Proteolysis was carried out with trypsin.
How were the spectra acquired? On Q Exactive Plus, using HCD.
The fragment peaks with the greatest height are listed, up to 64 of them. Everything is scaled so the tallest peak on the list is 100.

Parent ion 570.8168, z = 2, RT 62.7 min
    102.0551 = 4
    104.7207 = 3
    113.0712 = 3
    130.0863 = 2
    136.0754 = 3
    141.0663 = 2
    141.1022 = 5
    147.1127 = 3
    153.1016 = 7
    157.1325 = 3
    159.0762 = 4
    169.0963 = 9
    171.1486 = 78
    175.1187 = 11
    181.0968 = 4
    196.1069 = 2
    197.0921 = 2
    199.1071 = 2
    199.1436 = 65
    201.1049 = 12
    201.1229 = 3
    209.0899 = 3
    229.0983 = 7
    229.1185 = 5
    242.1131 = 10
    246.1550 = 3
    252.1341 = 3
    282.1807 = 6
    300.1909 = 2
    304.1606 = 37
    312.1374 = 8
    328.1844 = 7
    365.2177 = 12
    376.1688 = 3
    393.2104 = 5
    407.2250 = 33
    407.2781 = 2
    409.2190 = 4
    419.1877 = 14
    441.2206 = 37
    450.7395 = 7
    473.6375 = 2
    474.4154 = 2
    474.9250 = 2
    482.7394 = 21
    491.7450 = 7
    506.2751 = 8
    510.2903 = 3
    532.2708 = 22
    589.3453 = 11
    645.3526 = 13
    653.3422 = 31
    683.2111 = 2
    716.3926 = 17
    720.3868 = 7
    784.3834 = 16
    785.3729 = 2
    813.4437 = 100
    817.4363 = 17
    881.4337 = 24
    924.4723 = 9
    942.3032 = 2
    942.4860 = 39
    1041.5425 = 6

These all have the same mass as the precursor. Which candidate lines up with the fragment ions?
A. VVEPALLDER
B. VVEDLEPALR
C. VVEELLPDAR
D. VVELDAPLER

Option A, VVEPALLDER.

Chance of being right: 99%
Peak labels: E immonium (102.0551) | int(PA-CO) (141.1022) | int(PA) (169.0963) | a_2 (171.1486) | y_1 (175.1187) | b_2 (199.1436) | int(VE-CO) (201.1229) | int(VE) (229.1185) | int(PAL) (282.1807) | a_3 (300.1909) | y_2 (304.1606) | b_3 (328.1844) | y_7++ (407.2250) | y_3 (419.1877) | int(PALLD) (510.2903) | y_4 (532.2708) | y_5 (645.3526) | y_6 (716.3926) | y_7 (813.4437) | y_8-H2O (924.4723) | y_8 (942.4860)